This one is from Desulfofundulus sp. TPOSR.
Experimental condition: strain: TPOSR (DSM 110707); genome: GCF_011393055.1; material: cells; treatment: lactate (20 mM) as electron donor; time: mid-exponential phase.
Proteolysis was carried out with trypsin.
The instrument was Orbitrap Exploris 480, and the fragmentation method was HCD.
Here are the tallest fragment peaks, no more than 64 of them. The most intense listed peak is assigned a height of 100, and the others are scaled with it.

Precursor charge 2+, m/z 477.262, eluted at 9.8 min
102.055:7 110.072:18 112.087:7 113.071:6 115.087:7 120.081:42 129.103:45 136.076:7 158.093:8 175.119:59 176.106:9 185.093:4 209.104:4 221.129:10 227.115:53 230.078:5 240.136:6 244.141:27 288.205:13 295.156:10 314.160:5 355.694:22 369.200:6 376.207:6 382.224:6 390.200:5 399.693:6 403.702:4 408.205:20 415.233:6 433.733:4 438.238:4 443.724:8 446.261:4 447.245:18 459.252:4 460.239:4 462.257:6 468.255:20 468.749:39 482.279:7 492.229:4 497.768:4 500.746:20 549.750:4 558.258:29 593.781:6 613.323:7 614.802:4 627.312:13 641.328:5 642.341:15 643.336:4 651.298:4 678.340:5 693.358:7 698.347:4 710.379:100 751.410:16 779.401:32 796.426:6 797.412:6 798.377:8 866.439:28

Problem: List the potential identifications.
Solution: SRPMIGHR
Confidence in the match: 0.99

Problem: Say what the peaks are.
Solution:
ion	m/z
y1	175.119
y3	369.200
y5	613.323
y6	710.379
y6^2	355.694
b2	244.141
b6	642.341
b7	779.401
b7^2	390.200
y1-17	158.093
y2-17	295.156
y6-17	693.358
b2-17	227.115
a7	751.410
precursor-18^2	468.255
precursor-17^2	468.749
H immonium	110.072
R-17 immonium	112.087